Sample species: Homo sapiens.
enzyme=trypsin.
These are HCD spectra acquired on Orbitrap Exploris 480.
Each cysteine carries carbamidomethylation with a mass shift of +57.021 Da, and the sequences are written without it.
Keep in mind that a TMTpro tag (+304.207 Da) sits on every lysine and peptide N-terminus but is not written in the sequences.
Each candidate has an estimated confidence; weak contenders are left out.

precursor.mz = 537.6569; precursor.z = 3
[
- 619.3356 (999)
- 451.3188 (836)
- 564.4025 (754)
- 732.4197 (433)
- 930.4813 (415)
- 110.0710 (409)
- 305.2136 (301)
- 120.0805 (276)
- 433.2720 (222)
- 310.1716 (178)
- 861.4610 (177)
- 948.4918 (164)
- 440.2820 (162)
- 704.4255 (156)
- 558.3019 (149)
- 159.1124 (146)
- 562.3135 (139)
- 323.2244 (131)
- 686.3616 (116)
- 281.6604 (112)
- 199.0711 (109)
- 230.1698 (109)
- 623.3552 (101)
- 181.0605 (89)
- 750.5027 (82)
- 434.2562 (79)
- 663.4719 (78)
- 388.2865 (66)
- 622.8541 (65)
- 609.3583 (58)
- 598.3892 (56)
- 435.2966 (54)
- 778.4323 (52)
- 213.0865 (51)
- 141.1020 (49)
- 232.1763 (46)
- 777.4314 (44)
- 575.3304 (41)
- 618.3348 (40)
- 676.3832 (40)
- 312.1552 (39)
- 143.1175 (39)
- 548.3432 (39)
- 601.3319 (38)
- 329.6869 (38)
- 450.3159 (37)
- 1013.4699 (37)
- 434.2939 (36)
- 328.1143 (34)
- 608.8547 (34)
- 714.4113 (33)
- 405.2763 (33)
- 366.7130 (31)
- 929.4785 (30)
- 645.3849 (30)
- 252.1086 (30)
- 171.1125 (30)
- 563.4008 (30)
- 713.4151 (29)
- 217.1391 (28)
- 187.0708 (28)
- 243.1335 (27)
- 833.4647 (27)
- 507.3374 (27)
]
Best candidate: QEGLESVLK [firm]
Mods: only the fixed ones
Formula: C59[13C]14H125N13[15N]4O22
Calculated monoisotopic mass: 1609.9536 Da
Precursor error: -2.9 ppm
Source protein: Junction plakoglobin (JUP, P14923)
Residues: 386-394
Species: Homo sapiens
Neutral mass: 1609.949 Da
Residues the ladder does not order: none
Peak identities:
451.32 y1
564.40 y2
663.47 y3
750.50 y4
433.27 b1
562.31 b2
619.34 b3
732.42 b4
861.46 b5
948.49 b6
434.29 y1-NH3
714.41 b4-H2O
930.48 b6-H2O
405.28 a1
704.43 a4
833.46 a5
143.12 int. GL-CO
171.11 int. GL
187.07 int. EG
243.13 int. LE
305.21 intact tag